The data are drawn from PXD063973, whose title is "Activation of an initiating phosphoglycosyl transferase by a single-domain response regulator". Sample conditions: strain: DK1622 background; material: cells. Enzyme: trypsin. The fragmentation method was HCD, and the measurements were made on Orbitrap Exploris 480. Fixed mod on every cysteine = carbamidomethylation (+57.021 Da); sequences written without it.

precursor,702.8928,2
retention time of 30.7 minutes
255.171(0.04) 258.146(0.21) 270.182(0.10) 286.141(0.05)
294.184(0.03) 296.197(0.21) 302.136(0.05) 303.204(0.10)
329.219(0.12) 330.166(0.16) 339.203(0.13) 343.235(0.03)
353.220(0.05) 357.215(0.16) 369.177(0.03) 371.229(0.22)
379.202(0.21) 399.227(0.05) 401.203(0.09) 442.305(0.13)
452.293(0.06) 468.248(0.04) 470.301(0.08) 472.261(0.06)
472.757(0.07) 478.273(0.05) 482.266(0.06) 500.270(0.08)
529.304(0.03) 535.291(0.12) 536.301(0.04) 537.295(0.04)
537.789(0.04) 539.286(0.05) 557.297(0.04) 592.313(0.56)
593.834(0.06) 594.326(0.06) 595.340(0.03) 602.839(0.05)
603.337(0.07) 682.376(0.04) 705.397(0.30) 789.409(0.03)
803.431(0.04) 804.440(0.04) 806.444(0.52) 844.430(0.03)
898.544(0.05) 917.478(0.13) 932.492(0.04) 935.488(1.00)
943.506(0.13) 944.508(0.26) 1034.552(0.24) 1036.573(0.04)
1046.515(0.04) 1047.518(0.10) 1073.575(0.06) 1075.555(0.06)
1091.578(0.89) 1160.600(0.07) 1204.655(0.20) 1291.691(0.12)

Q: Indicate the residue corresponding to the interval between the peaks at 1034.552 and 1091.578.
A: The interval measures 57.026 and matches glycine (G), residue mass 57.021.

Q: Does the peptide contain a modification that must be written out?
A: No, nothing to report.

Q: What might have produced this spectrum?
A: LSLGVETLGGVMTK (0.99)

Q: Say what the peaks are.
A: int(SLG) (258.146), int(LGV) (270.182), int(GVE) (286.141), b3-H2O (296.197), int(VET) (330.166), a4 (343.235), b4-H2O (353.220), int(SLGV) (357.215), b4 (371.229), y3 (379.202), int(LGVE) (399.227), int(ETLG) (401.203), a5 (442.305), y9++ (468.248), b5 (470.301), y4 (478.273), y5 (535.291), y6 (592.313), y12-H2O++ (593.834), y12-NH3++ (594.326), y12++ (602.839), y12++ iso1 (603.337), b7-H2O (682.376), y7 (705.397), y8 (806.444), y9-H2O (917.478), y9 (935.488), y10 (1034.552), y11-H2O (1073.575), y11 (1091.578), y12 (1204.655), y13 (1291.691)